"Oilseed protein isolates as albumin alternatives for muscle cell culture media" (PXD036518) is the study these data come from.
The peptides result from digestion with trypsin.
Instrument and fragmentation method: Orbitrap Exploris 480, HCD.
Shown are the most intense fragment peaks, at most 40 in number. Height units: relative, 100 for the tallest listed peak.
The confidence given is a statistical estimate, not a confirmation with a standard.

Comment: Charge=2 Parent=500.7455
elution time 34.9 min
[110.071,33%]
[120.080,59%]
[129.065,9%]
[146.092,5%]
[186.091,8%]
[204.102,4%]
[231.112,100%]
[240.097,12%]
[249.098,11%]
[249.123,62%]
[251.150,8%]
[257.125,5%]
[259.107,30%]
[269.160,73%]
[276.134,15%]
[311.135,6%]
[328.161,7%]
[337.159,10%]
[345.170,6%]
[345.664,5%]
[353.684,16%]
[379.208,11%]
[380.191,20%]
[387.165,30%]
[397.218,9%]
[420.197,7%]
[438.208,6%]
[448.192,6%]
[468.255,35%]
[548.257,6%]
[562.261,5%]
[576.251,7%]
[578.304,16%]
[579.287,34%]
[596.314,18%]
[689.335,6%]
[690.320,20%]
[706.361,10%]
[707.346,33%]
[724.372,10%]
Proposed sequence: EFQQAQHL
How sure: firm
PTMs: none | Formula: C44H65N13O14 | Theoretical neutral mass: 999.4774 Da | Mass error: -0.9 ppm | Intensity explained: 65% | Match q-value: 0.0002 | Neutral mass: 999.476 Da | Peptide ends: one end was not made by the enzyme
Fragment ions: {"H immonium": 110.07, "F immonium": 120.08, "a2+": 249.12, "y2-H2O+": 251.15, "int QQ": 257.13, "b2-H2O+": 259.11, "y2+": 269.16, "int FQ": 276.13, "int QQA": 328.16, "int AQH": 337.16, "y3-H2O+": 379.21, "y3-NH3+": 380.19, "b3-H2O+": 387.17, "y3+": 397.22, "y4+": 468.26, "y5-NH3+": 579.29, "y5+": 596.31, "y6-NH3+": 707.35, "y6+": 724.37}